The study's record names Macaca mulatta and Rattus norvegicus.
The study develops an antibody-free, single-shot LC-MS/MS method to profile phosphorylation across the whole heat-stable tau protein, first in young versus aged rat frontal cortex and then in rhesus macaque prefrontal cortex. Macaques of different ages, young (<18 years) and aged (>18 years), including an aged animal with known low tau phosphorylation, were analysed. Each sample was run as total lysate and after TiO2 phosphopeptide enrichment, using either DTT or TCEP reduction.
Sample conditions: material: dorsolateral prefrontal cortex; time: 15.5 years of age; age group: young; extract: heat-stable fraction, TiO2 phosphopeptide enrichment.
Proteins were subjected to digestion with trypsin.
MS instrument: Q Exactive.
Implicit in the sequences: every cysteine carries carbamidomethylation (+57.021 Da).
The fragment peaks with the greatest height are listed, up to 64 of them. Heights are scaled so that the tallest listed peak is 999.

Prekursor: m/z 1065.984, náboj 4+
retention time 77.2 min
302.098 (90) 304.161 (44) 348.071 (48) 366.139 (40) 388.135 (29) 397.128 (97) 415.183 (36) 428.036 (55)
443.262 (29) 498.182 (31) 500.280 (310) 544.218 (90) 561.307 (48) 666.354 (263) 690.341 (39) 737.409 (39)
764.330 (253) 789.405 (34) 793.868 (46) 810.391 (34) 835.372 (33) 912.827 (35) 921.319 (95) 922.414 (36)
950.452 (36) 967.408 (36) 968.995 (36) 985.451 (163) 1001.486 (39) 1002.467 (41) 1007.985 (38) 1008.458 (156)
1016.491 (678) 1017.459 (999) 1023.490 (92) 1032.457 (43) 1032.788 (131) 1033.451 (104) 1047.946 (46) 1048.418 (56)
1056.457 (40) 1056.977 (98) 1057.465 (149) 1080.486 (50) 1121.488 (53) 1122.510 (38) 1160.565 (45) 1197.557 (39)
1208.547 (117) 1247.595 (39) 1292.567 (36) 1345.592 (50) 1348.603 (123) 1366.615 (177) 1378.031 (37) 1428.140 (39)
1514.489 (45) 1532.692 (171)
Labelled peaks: nothing assigned
ID: unassigned
Precursor neutral mass: 4259.907 Da